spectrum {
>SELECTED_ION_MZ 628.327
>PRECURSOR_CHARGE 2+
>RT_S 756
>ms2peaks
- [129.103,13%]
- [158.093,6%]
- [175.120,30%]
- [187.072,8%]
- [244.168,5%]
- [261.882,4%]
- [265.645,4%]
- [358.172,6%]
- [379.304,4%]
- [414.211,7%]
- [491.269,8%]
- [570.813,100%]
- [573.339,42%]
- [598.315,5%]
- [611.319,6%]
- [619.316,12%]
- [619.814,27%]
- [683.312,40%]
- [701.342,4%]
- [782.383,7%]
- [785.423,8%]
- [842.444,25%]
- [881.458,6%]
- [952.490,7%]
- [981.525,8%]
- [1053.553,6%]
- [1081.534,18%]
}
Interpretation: DAARGPDVVAER
Posterior probability: 99%
PTMs: none
Molecular formula: C51H86N18O19
Calculated monoisotopic mass: 1254.6317 Da
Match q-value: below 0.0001
Order taken from the database: A3-R4, P6-D7
Interpreted peaks: y1 at 175.120, y5 at 573.339, y7 at 785.423, y8 at 842.444, y11++ at 570.813, b2 at 187.072, b4 at 414.211, b7 at 683.312, b8 at 782.383, b9 at 881.458, b10 at 952.490, b11 at 1081.534, y1-NH3 at 158.093, y3-NH3 at 358.172, y9-NH3 at 981.525, precursor-H2O++ at 619.316, precursor-NH3++ at 619.814

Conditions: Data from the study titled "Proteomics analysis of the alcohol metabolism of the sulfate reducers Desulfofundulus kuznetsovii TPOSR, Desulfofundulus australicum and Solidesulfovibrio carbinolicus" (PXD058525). Sample conditions: material: cells; genotype: wild type; treatment: electron donor: methanol; dose: 20 mM; medium: sulfate basal medium with cobalt and vitamin B12; time: mid-exponential phase. Enzyme used for proteolysis: trypsin. Precursors were fragmented using HCD; instrument: Orbitrap Exploris 480.